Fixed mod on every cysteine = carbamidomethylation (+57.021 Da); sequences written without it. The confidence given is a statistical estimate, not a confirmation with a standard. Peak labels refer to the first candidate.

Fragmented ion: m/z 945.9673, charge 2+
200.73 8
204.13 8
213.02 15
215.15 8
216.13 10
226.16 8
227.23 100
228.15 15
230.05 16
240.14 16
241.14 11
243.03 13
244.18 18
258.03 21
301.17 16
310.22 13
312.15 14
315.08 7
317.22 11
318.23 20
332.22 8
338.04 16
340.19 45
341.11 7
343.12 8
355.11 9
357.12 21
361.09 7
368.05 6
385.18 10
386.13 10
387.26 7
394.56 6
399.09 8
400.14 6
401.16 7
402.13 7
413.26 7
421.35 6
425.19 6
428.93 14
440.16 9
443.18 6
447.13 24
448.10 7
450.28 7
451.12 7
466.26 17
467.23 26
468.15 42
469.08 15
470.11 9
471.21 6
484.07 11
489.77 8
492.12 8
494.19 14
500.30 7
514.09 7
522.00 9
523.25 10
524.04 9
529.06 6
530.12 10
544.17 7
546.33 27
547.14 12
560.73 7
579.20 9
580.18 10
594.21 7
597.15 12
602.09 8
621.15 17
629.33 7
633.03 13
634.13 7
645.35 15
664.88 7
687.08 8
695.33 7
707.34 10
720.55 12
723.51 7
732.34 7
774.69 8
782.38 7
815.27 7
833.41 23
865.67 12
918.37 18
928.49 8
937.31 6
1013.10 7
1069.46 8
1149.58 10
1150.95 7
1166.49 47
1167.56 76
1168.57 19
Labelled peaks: 204.13 is y2+, 230.05 is a2+, 240.14 is b2-H2O+, 258.03 is b2+, 301.17 is y3-NH3+, 318.23 is y3+, 338.04 is b3-NH3+, 355.11 is b3+, 447.13 is y4+, 448.10 is y4+ M+1, 466.26 is b4-H2O+, 467.23 is b4-NH3+, 484.07 is b4+, 546.33 is y5+, 547.14 is y5+ M+1, 579.20 is b5-H2O+, 580.18 is b5-NH3+, 597.15 is b5+, 645.35 is y6+, 707.34 is b6-H2O+, 1069.46 is y10+, 1166.49 is y11+
Top hit: QEPEIQPGFGYVVENGK
Match probability: 0.99
Modifications: none
Chemical formula: C85H127N21O28
Bonds covered: 11 of 16
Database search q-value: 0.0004
Organism: Bacillus subtilis
Precursor neutral mass: 1889.920 Da

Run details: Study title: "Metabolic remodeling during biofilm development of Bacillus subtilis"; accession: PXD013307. Biological source: Bacillus subtilis subsp. subtilis NCIB 3610 = ATCC 6051 = DSM 10. Proteolysis: trypsin. Precursors were fragmented using HCD. Fragment m/z values are accurate only to about 0.5.